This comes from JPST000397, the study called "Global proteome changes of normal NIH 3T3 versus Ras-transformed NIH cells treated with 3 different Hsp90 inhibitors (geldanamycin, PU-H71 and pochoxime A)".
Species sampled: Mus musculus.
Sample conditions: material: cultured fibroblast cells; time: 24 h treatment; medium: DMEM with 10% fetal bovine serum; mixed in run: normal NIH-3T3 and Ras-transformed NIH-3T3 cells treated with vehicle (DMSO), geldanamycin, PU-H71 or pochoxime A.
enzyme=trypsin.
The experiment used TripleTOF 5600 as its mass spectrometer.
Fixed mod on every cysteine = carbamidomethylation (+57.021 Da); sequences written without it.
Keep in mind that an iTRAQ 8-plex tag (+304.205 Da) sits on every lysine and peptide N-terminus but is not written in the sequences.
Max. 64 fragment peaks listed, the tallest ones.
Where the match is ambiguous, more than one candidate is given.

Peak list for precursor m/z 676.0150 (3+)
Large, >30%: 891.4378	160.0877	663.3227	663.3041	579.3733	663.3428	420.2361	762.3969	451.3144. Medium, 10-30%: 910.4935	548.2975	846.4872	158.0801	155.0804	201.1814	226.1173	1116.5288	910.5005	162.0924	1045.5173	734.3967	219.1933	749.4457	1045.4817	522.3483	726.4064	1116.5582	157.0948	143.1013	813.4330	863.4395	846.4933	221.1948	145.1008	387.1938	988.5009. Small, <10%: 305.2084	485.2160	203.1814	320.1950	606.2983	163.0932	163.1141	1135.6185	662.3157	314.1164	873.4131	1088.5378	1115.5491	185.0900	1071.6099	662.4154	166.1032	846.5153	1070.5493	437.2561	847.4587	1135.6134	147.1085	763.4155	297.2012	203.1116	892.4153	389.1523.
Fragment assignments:
451.3144: y_1 +K
522.3483: y_2 +A
579.3733: y_3 +G
726.4064: y_4 +M(ox)
813.4330: y_5 +S
910.4935: y_6 +P
1135.6134: y_9 +PGA
420.2361: b_1 +D
548.2975: b_2 +Q
663.3227: b_3 +D
762.3969: b_4 +V
891.4378: b_5 +E
988.5009: b_6 +P
1045.5173: b_7 +G
1116.5582: b_8 +A
662.4154: y_4-CH4SO
749.4457: y_5-CH4SO
846.4933: y_6-CH4SO
1071.6099: y_9-CH4SO
873.4131: b_5-H2O
734.3967: a_4
863.4395: a_5
155.0804: internal-PG
157.0948: internal-PS-CO
185.0900: internal-PS
226.1173: internal-PGA
Peptide matches: {"DQDVEPGAPSM(ox)GAK": "99%"}
Modified residues: oxidation on M11; Molecular formula: C71[13C]14H140N22[15N]2O30S; Calculated monoisotopic mass: 2025.0298 Da; Precursor mass error: -3.3 ppm; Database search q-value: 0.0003; Protein match: Bifunctional glutamate/proline--tRNA ligase (Eprs1, Q8CGC7); Position in protein: 1464-1477; Organism: Mus musculus; Observed mass: 2025.023 Da; Stretches of unproven order: none